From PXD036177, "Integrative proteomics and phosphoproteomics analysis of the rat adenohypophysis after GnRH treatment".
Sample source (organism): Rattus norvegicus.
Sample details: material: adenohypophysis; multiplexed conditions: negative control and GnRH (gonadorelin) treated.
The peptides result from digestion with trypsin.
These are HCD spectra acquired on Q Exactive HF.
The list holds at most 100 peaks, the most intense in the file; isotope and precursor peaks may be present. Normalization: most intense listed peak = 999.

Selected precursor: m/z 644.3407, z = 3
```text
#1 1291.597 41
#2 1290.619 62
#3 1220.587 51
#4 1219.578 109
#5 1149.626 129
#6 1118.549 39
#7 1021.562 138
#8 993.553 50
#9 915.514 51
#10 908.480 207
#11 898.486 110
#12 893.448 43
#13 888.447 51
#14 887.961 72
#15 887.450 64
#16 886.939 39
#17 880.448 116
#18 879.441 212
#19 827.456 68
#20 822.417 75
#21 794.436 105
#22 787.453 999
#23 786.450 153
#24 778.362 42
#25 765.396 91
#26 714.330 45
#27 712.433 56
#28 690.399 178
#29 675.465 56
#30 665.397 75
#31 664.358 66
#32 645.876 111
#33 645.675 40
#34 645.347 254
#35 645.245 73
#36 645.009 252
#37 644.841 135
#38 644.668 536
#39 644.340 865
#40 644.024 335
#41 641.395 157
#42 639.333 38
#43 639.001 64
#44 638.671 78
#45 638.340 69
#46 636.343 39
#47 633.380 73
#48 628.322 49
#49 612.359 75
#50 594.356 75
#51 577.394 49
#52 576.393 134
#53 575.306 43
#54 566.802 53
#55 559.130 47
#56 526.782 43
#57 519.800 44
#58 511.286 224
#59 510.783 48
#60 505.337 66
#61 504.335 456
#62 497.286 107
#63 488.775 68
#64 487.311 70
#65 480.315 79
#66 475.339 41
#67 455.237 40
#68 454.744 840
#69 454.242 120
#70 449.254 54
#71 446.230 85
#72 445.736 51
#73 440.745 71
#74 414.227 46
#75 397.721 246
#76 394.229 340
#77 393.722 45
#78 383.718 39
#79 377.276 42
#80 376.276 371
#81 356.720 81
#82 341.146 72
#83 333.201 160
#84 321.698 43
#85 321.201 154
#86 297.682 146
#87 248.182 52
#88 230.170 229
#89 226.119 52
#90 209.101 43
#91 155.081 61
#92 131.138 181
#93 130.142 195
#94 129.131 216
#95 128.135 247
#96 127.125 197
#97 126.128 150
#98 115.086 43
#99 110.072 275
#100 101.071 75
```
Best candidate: [TMT6plex]-AESFTGGPQDAHQK[TMT6plex]
Confidence: very high, 99%
Chemical formula: C78[13C]8H133N21[15N]2O27 | Calculated monoisotopic mass: 1929.9950 Da | Matched intensity: 48% | Observed mass: 1930.000 Da | Stretches of unproven order: A1-F4, P8-Q9
Annotated peaks:
y1: 376.276
y2: 504.335
y3: 641.395
y3++: 321.201
y4: 712.433
y4++: 356.720
y5: 827.456
y5++: 414.227
y7++: 526.782
b4: 664.358
b5: 765.396
b6: 822.417
b7: 879.441
b10: 1219.578
b11: 1290.619
b12++: 714.330
b13++: 778.362
y2-NH3: 487.311
y9-NH3++: 575.306
prec-H2O+++: 638.340
prec+++: 644.340
PQD internal: 341.146
immonium Q: 101.071
immonium H: 110.072
intact tag: 230.170
reporter: 126.128
reporter: 127.125
reporter: 128.135
reporter: 129.131
reporter: 130.142
reporter: 131.138
y1 13C: 377.276
y2 13C: 505.337
prec-H2O+++ 13C: 638.671
prec-H2O+++ 13C2: 639.001
prec-H2O+++ 13C3: 639.333
prec+++ 13C: 644.668
prec+++ 13C2: 645.009
prec+++ 13C3: 645.347
b7 13C: 880.448
b10 13C: 1220.587